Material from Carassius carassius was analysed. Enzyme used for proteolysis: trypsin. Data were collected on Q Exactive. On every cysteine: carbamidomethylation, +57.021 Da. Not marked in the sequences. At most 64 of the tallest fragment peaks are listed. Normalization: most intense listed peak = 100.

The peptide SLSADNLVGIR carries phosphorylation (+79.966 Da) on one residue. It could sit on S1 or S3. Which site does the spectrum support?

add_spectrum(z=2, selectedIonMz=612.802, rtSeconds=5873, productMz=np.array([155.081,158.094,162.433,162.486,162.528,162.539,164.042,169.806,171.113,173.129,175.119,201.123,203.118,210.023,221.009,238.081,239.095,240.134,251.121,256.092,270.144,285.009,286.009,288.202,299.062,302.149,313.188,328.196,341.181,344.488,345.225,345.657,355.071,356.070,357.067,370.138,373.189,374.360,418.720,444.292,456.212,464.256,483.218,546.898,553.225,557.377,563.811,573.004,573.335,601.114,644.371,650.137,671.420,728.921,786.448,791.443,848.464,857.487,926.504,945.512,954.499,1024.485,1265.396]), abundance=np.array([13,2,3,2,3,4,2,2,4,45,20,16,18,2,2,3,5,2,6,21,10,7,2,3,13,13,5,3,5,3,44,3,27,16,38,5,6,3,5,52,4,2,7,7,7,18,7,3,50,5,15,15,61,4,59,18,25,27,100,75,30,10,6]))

The site that agrees with b2 at 201.123 and y9 at 1024.485 is S3 and not S1. The modification resides on S3; written in full, SLS(ph)ADNLVGIR.

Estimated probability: 99%
What each peak is:
mz,ion
158.09,y1-NH3
171.11,GI internal
173.13,a2
175.12,y1
201.12,b2
270.14,b3-H3PO4
288.20,y2
328.20,y3-NH3
341.18,b4-H3PO4
345.23,y3
444.29,y4
456.21,b5-H3PO4
557.38,y5
563.81,prec-H3PO4²⁺
671.42,y6
786.45,y7
857.49,y8
926.50,y9-H3PO4
1024.49,y9